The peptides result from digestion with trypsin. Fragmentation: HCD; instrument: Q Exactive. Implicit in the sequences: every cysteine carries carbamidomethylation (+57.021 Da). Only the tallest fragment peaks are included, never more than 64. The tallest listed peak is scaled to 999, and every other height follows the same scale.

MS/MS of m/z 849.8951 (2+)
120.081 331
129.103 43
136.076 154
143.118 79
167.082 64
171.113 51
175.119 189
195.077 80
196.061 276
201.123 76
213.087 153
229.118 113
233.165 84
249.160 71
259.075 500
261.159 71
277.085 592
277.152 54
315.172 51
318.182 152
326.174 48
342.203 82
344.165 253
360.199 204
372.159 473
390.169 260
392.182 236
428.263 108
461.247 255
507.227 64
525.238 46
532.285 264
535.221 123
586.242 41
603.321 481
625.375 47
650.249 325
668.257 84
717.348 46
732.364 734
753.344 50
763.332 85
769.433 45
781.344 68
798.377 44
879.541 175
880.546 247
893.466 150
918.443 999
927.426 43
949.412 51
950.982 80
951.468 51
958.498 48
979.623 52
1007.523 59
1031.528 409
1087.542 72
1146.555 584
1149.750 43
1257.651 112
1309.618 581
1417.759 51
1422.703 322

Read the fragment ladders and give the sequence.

The precursor ion at m/z 849.8951 carries charge 2+, so its neutral mass is 1697.776 Da.

The y ions, taken from the C-terminus, build up from water plus a proton (19.018):
y1 175.119: +156.101 = R
y3 360.199: +185.080 = a gap that may be A + N, or G + Q (this step gives no order)
y4 461.247: +101.048 = T
y5 532.285: +71.038 = A
y6 603.321: +71.036 = A
y7 732.364: +129.043 = E
y8 918.443: +186.079 = W
y9 1031.528: +113.085 = L/I
y10 1146.555: +115.027 = D
y11 1309.618: +163.063 = Y
y12 1422.703: +113.085 = L/I
From the final y ion to the full peptide (MH+): 276.08 = a gap that may be E + M(+15.99) (this step gives no order)

b series, reading in from the N-terminus, initial value a proton (1.007):
b2 277.085: +276.078 = a gap that may be E + M(+15.99) (this step gives no order)
b3 390.169: +113.084 = L/I
b5 668.257: +278.088 = a gap that may be D + Y, or M + M(+15.99) (this step gives no order)
b6 781.344: +113.087 = L/I

These steps get as far as <gap 276.078>LYDLWEAAT<gap 185.080>R, leaving the gaps open. Each L may be isoleucine.

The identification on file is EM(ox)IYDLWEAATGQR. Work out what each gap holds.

276.078: EM(ox), 276.078 by calculation
185.080: GQ, 185.080 by calculation
Peptide mass: 1697.772 Da (calculated).

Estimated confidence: secure, 99%
Ions assigned: 175.119 y1 +R, 360.199 y3 +GQ, 461.247 y4 +T, 532.285 y5 +A, 603.321 y6 +A, 732.364 y7 +E, 918.443 y8 +W, 1031.528 y9 +L, 1146.555 y10 +D, 1309.618 y11 +Y, 1422.703 y12 +I, 277.085 b2 +EM(ox), 390.169 b3 +I, 668.257 b5 +YD, 781.344 b6 +L, 213.087 b2-CH4SO, 259.075 b2-H2O, 326.174 b3-CH4SO, 372.159 b3-H2O, 535.221 b4-H2O, 650.249 b5-H2O, 717.348 b6-CH4SO, 763.332 b6-H2O, 949.412 b7-H2O, 753.344 a6, 201.123 internal DL-CO, 229.118 internal DL, 249.160 internal IY-CO, 277.152 internal IY, 392.182 internal IYD, 136.076 imm Y